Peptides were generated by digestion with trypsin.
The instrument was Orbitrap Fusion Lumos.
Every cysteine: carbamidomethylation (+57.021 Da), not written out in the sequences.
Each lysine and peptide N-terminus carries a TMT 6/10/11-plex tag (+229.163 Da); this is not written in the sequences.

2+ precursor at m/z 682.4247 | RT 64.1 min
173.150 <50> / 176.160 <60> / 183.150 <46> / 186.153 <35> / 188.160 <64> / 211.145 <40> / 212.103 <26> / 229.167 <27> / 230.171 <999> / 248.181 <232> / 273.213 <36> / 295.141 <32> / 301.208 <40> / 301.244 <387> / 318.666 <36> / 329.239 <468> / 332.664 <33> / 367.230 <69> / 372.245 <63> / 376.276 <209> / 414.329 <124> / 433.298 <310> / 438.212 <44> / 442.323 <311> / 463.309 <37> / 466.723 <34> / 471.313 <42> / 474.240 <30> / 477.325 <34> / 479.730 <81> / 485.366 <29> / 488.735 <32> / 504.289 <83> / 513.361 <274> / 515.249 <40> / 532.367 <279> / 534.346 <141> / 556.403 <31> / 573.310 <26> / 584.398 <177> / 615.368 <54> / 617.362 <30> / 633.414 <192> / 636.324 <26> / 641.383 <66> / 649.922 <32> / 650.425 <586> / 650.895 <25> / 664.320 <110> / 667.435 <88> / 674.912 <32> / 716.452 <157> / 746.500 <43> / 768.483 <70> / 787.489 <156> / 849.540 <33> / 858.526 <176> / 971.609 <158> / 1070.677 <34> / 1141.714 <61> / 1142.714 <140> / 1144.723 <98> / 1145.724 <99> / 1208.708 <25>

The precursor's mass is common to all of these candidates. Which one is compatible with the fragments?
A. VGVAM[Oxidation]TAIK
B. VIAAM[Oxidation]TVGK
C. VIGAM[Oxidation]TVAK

B, i.e. VIAAM[Oxidation]TVGK.

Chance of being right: 98%
Interpreted peaks:
ion	m/z
cleaved tag	230.171
a1	301.244
b1	329.239
y1	376.276
a2	414.329
y2	433.298
b2	442.323
a3	485.366
b3	513.361
y3	532.367
a4	556.403
b4	584.398
y4	633.414
prec-CH4SO(2+)	650.425
b5-CH4SO	667.435
y5-CH4SO	716.452
b6-CH4SO	768.483
y6-CH4SO	787.489
y7-CH4SO	858.526
y8-CH4SO	971.609